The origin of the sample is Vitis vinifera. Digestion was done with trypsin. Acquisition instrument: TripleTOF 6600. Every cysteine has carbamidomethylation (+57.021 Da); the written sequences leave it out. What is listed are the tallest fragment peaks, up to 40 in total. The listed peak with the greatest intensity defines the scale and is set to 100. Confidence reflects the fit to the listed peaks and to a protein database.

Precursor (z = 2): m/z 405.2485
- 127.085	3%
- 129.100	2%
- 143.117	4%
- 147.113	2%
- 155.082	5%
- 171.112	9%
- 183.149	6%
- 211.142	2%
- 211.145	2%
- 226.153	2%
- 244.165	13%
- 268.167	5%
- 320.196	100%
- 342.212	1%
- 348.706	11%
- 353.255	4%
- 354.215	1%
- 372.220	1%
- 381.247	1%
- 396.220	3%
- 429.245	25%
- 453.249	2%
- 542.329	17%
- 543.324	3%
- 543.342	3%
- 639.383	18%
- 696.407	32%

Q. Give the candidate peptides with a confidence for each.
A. LGPLGQPK - 0.99

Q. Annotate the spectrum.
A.
y1: 147.113
y2: 244.165
y3: 372.220
y4: 429.245
y5: 542.329
y6: 639.383
y6^2+: 320.196
y7: 696.407
y7^2+: 348.706
b2: 171.112
b3: 268.167
b4: 381.247
y1-H2O: 129.100
y2-H2O: 226.153
y3-H2O: 354.215
a2: 143.117
a4: 353.255
int GP-CO: 127.085
int GP: 155.082
int PL-CO: 183.149
int PL: 211.145
int PLGQ: 396.220
y5 M+1: 543.324
y5 M+1: 543.342

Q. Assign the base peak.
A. The annotation at m/z 320.196 is y6^2+, which stands for the last 6 residues (PLGQPK), charge 2+.

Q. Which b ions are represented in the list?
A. b2, b3 and b4.

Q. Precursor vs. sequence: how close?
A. The calculated m/z comes out at 405.2476, for an error of +2.2 ppm.